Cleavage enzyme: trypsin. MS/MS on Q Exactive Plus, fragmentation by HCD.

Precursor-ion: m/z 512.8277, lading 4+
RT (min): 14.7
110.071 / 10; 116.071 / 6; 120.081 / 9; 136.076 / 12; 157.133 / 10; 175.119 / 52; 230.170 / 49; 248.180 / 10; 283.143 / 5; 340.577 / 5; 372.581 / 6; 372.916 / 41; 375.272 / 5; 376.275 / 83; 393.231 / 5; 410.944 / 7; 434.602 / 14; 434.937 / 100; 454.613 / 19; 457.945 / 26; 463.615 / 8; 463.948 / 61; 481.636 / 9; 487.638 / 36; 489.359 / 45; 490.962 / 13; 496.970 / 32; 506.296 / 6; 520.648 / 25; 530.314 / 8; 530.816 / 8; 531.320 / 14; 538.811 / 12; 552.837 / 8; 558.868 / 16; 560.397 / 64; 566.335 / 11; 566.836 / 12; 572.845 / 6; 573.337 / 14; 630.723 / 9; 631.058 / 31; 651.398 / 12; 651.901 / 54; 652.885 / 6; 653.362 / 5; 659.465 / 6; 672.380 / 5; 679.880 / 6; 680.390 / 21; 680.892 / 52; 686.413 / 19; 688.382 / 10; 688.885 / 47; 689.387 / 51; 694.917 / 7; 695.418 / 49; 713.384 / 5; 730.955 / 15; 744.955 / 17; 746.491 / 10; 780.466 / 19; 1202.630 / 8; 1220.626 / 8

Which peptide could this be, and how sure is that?
(+229.16)-K(+229.16)K(+229.16)GDADSVAIK(+229.16)
Confidence: 99%

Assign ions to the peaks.
230.170 cleaved tag, 372.916 b4^3, 376.275 y1, 434.937 b6^3, 463.948 b7^3, 489.359 y2, 496.970 b8^3, 520.648 b9^3, 530.314 internal-K(+229.16)GD, 558.868 b4^2, 560.397 y3, 651.901 b6^2, 659.465 y4, 686.413 b7-18^2, 695.418 b7^2, 744.955 b8^2, 746.491 y5, 780.466 b9^2

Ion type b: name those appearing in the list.
b4, b6, b7, b8 and b9.

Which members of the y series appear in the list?
y1, y2, y3, y4 and y5.

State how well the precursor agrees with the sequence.
Referenced to the computed m/z of 512.8276, the error is +0.2 ppm.